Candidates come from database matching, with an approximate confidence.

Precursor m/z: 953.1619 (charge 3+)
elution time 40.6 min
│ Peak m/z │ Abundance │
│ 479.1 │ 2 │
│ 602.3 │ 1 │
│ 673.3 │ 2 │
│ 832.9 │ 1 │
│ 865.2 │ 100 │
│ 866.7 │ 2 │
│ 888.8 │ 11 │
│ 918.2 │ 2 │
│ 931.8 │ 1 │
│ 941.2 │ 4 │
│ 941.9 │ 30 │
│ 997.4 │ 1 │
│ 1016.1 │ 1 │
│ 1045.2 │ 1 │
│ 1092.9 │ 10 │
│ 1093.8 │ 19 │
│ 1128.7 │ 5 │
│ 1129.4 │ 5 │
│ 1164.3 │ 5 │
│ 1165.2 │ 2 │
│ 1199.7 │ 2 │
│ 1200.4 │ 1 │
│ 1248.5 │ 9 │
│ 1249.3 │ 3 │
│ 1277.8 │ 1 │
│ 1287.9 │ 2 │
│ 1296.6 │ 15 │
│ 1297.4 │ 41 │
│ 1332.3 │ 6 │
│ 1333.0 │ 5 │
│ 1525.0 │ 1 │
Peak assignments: 602.3 [b7], 673.3 [b8], 865.2 [y25+++], 888.8 [y26+++], 1092.9 [y20++], 1128.7 [y21++], 1164.3 [y22++], 1248.5 [y24++], 1287.9 [y25-H2O++], 1296.6 [y25++], 1332.3 [y26++], 1333.0 [b27-H2O++]
Matches:
1) GHAPPAAAPGPAPLSSPVREPPQLEEER | 0.90
Molecular formula: C125H197N37O40; Calculated monoisotopic mass: 2856.4519 Da; Precursor mass error: +4.2 ppm; Explained intensity: 59%; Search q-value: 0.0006; Protein match: Transmembrane protein 163 (TMEM163, Q8TC26); Order taken from the database: G1-H2, P5-A6, P9-R28

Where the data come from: Biological source: Homo sapiens. Sample conditions: material: cultured cells; health: colorectal cancer; mixed cell lines: SW480 (non-metastatic) and SW620 (metastatic). Digestion was done with trypsin. The instrument used was LTQ Orbitrap Velos. Fragments were measured at unit resolution, so match them within 0.5 m/z.